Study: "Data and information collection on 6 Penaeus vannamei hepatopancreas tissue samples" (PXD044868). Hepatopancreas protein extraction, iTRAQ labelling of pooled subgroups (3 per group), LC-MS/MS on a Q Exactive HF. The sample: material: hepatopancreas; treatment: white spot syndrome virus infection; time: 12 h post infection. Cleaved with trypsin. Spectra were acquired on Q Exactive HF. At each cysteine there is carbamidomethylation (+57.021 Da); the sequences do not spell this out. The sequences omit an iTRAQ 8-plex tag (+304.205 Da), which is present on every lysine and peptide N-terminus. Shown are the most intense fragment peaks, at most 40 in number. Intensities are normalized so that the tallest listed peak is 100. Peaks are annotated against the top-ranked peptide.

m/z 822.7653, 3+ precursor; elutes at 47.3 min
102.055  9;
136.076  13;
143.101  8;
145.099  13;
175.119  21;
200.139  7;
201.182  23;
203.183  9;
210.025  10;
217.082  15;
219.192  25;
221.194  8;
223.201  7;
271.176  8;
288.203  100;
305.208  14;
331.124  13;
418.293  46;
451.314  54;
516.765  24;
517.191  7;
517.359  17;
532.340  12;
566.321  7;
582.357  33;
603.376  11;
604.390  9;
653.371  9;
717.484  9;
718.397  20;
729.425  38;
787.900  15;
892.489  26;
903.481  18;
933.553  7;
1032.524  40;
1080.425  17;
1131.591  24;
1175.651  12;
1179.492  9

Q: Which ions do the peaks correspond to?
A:
- 102.06: immonium E
- 136.08: immonium Y
- 217.08: int(SE)
- 331.12: int(SEN)
- 418.29: b1+
- 451.31: y1+
- 532.34: b2+
- 582.36: y2+
- 603.38: b3+
- 718.40: b4+
- 729.43: y3+
- 892.49: y4+
- 903.48: b6+
- 1032.52: b7+
- 1131.59: b8+

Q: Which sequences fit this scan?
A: INADGQEVSENLYFMK [0.99]